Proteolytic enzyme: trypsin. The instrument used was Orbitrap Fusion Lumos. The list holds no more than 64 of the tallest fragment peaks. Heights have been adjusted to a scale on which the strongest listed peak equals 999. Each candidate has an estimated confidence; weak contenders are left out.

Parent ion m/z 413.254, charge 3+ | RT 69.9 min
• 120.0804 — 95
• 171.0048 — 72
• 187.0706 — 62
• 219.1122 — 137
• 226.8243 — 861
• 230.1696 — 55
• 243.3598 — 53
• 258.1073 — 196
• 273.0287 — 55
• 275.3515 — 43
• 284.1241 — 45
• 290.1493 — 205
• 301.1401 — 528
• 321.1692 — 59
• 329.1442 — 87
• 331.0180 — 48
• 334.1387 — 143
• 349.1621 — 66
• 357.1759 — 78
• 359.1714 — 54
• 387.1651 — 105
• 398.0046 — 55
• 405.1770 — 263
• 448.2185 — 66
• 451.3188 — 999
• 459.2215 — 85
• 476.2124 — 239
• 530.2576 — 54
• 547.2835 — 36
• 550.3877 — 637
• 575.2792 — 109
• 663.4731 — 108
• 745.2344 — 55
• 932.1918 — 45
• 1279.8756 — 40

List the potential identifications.
ADAFAVIVK[+304.2071]
Confidence: 0.99

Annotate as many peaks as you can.
imm F (120.0804), b2 (187.0706), int. AF (219.1122), b3 (258.1073), int. AFA (290.1493), int. DAF (334.1387), b4-H2O (387.1651), b4 (405.1770), a5 (448.2185), y1 (451.3188), b5 (476.2124), a6 (547.2835), y2 (550.3877), b6 (575.2792), y3 (663.4731)

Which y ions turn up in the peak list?
y1, y2 and y3.

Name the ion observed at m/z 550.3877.
m/z 550.3877: y2, the last 2 residues (VK), charge 1+.

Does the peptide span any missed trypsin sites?
There are none.

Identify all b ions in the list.
b2, b3, b4, b5 and b6.